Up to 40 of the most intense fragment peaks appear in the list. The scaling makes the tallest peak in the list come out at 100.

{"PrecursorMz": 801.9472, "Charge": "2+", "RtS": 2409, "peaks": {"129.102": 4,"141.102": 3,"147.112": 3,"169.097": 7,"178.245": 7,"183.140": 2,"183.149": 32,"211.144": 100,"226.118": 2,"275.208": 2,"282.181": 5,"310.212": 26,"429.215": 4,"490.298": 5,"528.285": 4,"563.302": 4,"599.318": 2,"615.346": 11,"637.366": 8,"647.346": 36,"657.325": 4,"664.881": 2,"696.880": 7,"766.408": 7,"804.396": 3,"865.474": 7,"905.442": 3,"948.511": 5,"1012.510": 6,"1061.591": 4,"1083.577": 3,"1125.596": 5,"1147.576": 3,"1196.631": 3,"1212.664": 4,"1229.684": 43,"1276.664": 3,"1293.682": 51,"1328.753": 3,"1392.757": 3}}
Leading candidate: PLVPAIM(ox)VEFTNKK (prob. 0.99)
PTMs: oxidation on M7; Error: -3.3 ppm; Bonds covered: 11 of 13; Measured neutral mass: 1601.880 Da; Order not fixed by the main ion series: P1-L2, T11-N12
Assignments: 129.102 -> y1-H2O, 141.102 -> internal-PA-CO, 147.112 -> y1, 169.097 -> internal-PA, 183.149 -> a2, 211.144 -> b2, 275.208 -> y2, 282.181 -> internal-PAI, 310.212 -> b3, 429.215 -> internal-PAIM(ox), 490.298 -> y4, 528.285 -> internal-PAIM(ox)V, 563.302 -> y9++, 615.346 -> y11-CH4SO++, 637.366 -> y5, 647.346 -> y11++, 657.325 -> internal-PAIM(ox)VE, 664.881 -> y12-CH4SO++, 696.880 -> y12++, 766.408 -> y6, 865.474 -> y7, 948.511 -> y8-CH4SO, 1012.510 -> y8, 1061.591 -> y9-CH4SO, 1125.596 -> y9, 1196.631 -> y10, 1229.684 -> y11-CH4SO, 1276.664 -> y11-NH3, 1293.682 -> y11, 1328.753 -> y12-CH4SO, 1392.757 -> y12

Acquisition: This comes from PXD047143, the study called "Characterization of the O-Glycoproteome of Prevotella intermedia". Material from Prevotella intermedia ATCC 25611 = DSM 20706 was analysed. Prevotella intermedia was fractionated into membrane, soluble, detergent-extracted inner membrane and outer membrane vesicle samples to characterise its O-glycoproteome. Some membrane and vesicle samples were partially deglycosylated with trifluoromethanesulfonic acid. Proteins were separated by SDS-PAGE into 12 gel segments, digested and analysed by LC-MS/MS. Sample conditions: strain: ATCC 25611. The protease here was trypsin. MS instrument: Orbitrap Fusion Lumos.